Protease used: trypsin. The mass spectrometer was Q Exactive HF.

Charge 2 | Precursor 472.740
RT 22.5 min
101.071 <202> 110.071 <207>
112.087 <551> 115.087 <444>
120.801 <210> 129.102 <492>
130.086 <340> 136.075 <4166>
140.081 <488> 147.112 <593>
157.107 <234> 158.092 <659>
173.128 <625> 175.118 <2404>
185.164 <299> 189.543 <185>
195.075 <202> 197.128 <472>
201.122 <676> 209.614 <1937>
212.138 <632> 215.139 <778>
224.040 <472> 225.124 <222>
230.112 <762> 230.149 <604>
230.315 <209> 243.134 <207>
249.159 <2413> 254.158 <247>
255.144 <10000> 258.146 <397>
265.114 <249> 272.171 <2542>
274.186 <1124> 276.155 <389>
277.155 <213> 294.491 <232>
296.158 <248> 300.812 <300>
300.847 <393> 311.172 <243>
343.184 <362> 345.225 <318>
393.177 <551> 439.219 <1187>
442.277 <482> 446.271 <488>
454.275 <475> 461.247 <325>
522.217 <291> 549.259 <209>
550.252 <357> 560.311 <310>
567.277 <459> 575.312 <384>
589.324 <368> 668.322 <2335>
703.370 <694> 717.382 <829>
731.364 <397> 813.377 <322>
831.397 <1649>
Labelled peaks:
| m/z | ion |
|---|---|
| 101.071 | imm(Q) |
| 129.102 | y1-H2O |
| 130.086 | y1-NH3 |
| 136.075 | imm(Y) |
| 147.112 | y1 |
| 249.159 | a2 |
| 258.146 | y2-H2O |
| 276.155 | y2 |
| 277.155 | b2 |
| 393.177 | int. YTQ |
| 439.219 | y3 |
| 522.217 | int. TQYE |
| 549.259 | y4-H2O |
| 550.252 | y4-NH3 |
| 567.277 | y4 |
| 668.322 | y5 |
| 813.377 | y6-H2O |
| 831.397 | y6 |
Peptide: LYTQYEK (0.99)
Elemental formula: C44H65N9O14
Theoretical neutral mass: 943.4651 Da
Intensity explained: 32%
Bond coverage: 6 of 6
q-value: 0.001
Measured neutral mass: 943.465 Da